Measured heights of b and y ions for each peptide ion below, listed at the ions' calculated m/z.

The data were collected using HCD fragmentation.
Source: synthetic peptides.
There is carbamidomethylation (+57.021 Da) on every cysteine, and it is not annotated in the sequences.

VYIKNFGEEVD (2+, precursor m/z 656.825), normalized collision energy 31
'134.04': 0.26 (y1),
'233.11': 0.70 (y2),
'263.14': 0.99 (b2),
'362.16': 0.04 (y3),
'376.22': 0.10 (b3),
'476.25': 0.10 (b8++),
'504.32': 0.04 (b4),
'540.77': 0.10 (b9++),
'618.36': 0.11 (b5),
'765.43': 0.17 (b6),
'809.33': 0.04 (y7),
'822.45': 0.10 (b7),
'937.43': 0.35 (y8),
'951.49': 0.52 (b8),
'1050.51': 0.43 (y9),
'1080.54': 1.00 (b9),
'1213.57': 0.10 (y10)

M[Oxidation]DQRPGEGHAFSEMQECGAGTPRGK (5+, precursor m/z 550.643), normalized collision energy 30
'147.11': 0.11 (y1),
'204.13': 0.15 (y2),
'263.07': 0.05 (b2),
'274.12': 0.06 (b4++),
'308.18': 0.12 (y6++),
'343.70': 0.12 (y7++),
'372.21': 0.25 (y8++),
'452.23': 0.51 (y9++),
'457.29': 0.63 (y4),
'486.87': 0.11 (b13+++),
'512.72': 0.16 (b9++),
'516.75': 0.36 (y10++),
'548.24': 0.25 (b10++),
'552.25': 0.08 (y15+++),
'558.34': 0.18 (y5),
'580.78': 0.17 (y11++),
'615.36': 0.81 (y6),
'621.77': 0.19 (b11++),
'646.30': 0.22 (y12++),
'665.29': 0.09 (b12++),
'686.39': 0.26 (y7),
'729.81': 1.00 (b13++),
'743.42': 0.59 (y8),
'754.34': 0.25 (y14++),
'795.33': 0.26 (b14++),
'827.87': 0.15 (y15++),
'859.36': 0.10 (b15++),
'903.45': 0.17 (y9),
'1032.49': 0.08 (y10)

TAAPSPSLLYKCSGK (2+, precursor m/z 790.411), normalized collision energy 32
'147.11': 0.05 (y1),
'173.09': 0.67 (b2),
'204.13': 0.09 (y2),
'244.13': 0.29 (b3),
'291.17': 0.11 (y3),
'451.20': 0.24 (y4),
'528.28': 0.03 (y9++),
'576.81': 1.00 (y10++),
'579.29': 0.17 (y5),
'620.32': 0.16 (y11++),
'668.85': 0.90 (y12++),
'704.37': 0.33 (y13++),
'742.36': 0.27 (y6),
'855.44': 0.24 (y7),
'968.52': 0.10 (y8),
'1055.56': 0.13 (y9),
'1152.61': 0.52 (y10),
'1239.64': 0.19 (y11),
'1336.69': 0.35 (y12)

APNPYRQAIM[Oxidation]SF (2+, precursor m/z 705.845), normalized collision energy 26
'166.09': 0.09 (y1),
'169.10': 0.14 (b2),
'253.12': 0.35 (y2),
'283.14': 0.22 (b3),
'380.19': 0.01 (b4),
'400.15': 0.54 (y3),
'414.21': 0.02 (b7++),
'449.73': 0.10 (b8++),
'506.27': 0.18 (b9++),
'513.24': 0.10 (y4),
'543.26': 0.03 (b5),
'564.78': 0.29 (y9++),
'579.79': 1.00 (b10++),
'584.27': 0.04 (y5),
'621.80': 0.14 (y10++),
'623.31': 0.40 (b11++),
'670.33': 0.48 (y11++),
'699.36': 0.11 (b6),
'712.33': 0.04 (y6),
'827.42': 0.10 (b7),
'868.43': 0.09 (y7),
'898.45': 0.31 (b8),
'1011.54': 0.90 (b9),
'1031.50': 0.06 (y8),
'1128.55': 0.91 (y9),
'1158.57': 0.26 (b10),
'1242.59': 0.33 (y10),
'1245.60': 0.02 (b11)

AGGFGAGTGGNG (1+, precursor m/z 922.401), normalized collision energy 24
'247.10': 0.02 (y3),
'304.13': 0.07 (y4),
'333.16': 0.02 (b4),
'390.18': 0.09 (b5),
'405.17': 0.15 (y5),
'461.21': 0.27 (b6),
'462.19': 1.00 (y6),
'518.24': 0.19 (b7),
'533.23': 0.40 (y7),
'590.25': 0.84 (y8),
'619.28': 0.39 (b8),
'676.30': 0.19 (b9),
'733.33': 0.18 (b10),
'737.32': 0.27 (y9),
'794.34': 0.36 (y10),
'847.37': 0.53 (b11),
'851.36': 0.09 (y11)

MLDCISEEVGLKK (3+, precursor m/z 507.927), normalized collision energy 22
'147.11': 0.02 (y1),
'245.13': 0.14 (b2),
'272.69': 0.01 (y5++),
'275.21': 0.01 (y2),
'360.16': 0.02 (b3),
'445.25': 0.03 (y8++),
'445.31': 0.04 (y4),
'501.80': 0.02 (y9++),
'520.19': 0.01 (b4),
'544.38': 0.02 (y5),
'581.81': 0.08 (y10++),
'633.27': 0.02 (b5),
'639.32': 1.00 (y11++),
'673.42': 0.03 (y6),
'695.87': 0.66 (y12++),
'802.47': 0.02 (y7),
'889.50': 0.04 (y8),
'978.39': 0.01 (b8)

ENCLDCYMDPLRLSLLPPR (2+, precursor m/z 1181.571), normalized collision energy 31
'175.12': 0.05 (y1),
'369.22': 0.22 (y3),
'404.12': 0.03 (b3),
'482.31': 0.02 (y4),
'581.38': 1.00 (y10++),
'632.23': 0.01 (b5),
'638.89': 0.01 (y11++),
'682.42': 0.02 (y6),
'795.51': 0.02 (y7),
'865.96': 0.41 (y14++),
'1060.03': 0.02 (y17++),
'1117.05': 0.04 (y18++),
'1161.75': 0.41 (y10),
'1201.40': 0.09 (b9)

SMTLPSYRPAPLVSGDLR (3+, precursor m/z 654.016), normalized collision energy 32
'175.12': 0.05 (y1),
'219.08': 0.15 (b2),
'288.20': 0.37 (y2),
'320.13': 0.19 (b3),
'460.25': 0.02 (y4),
'530.26': 0.01 (b5),
'547.28': 0.05 (y5),
'590.84': 0.01 (y11++),
'646.35': 0.02 (y6),
'672.38': 0.03 (y12++),
'715.89': 0.04 (y13++),
'764.42': 1.00 (y14++),
'820.96': 0.10 (y15++),
'856.49': 0.02 (y8),
'871.48': 0.27 (y16++),
'1024.58': 0.04 (y10),
'1104.55': 0.01 (b10)

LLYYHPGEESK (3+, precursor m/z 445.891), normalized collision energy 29
'147.11': 0.18 (y1),
'227.18': 0.21 (b2),
'234.14': 0.24 (y2),
'323.66': 0.11 (y6++),
'363.19': 0.04 (y3),
'392.19': 0.49 (y7++),
'394.21': 0.02 (b6++),
'473.72': 0.20 (y8++),
'492.23': 0.04 (y4),
'549.25': 0.12 (y5),
'555.25': 0.95 (y9++),
'611.79': 0.48 (y10++),
'646.30': 1.00 (y6),
'690.36': 0.03 (b5),
'783.36': 0.23 (y7),
'946.43': 0.09 (y8)

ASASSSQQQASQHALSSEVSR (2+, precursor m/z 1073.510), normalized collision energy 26
'175.12': 0.22 (y1),
'262.15': 0.29 (y2),
'361.22': 0.38 (y3),
'577.29': 0.25 (y5),
'664.33': 1.00 (y6),
'747.33': 0.28 (b8),
'777.41': 0.58 (y7),
'848.45': 0.91 (y8),
'871.92': 0.18 (y16++),
'875.39': 0.27 (b9),
'915.44': 0.26 (y17++),
'946.42': 0.26 (b10),
'958.96': 0.50 (y18++),
'985.51': 0.64 (y9),
'994.48': 0.37 (y19++),
'1037.99': 0.18 (y20++),
'1200.60': 0.61 (y11),
'1271.63': 0.62 (y12),
'1298.57': 0.20 (b13),
'1369.61': 0.42 (b14),
'1399.69': 0.27 (y13),
'1482.69': 0.31 (b15),
'1527.75': 0.32 (y14)